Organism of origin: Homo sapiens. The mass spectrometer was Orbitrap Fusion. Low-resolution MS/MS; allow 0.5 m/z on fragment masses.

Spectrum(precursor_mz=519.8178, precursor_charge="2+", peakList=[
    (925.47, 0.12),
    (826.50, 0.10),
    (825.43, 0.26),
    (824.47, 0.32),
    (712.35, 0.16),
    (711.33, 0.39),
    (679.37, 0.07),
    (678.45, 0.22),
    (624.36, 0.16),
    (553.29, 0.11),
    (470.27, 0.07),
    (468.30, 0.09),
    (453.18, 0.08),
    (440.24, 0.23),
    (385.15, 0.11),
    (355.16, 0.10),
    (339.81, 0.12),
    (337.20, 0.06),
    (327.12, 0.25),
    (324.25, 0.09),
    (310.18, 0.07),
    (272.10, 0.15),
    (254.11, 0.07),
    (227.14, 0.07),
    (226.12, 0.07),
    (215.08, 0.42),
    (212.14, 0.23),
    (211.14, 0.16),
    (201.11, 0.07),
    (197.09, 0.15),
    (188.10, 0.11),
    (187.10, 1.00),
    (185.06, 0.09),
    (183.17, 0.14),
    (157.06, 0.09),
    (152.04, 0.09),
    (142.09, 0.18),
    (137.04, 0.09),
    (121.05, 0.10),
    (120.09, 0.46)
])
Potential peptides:
#1 LTLSALLDGK[+8.0142] (confidence 65%)
#2 LTLSALIDGK[+8.0142] (confidence 30%)
Measured neutral mass: 1037.621 Da
What each peak is (first sequence): 137.04 -> y(1)-H2O, 187.10 -> a(2), 197.09 -> b(2)-H2O, 212.14 -> y(2), 215.08 -> b(2), 327.12 -> y(3), 440.24 -> y(4), 468.30 -> b(5)-H2O, 553.29 -> y(5), 624.36 -> y(6), 711.33 -> y(7), 824.47 -> y(8), 925.47 -> y(9)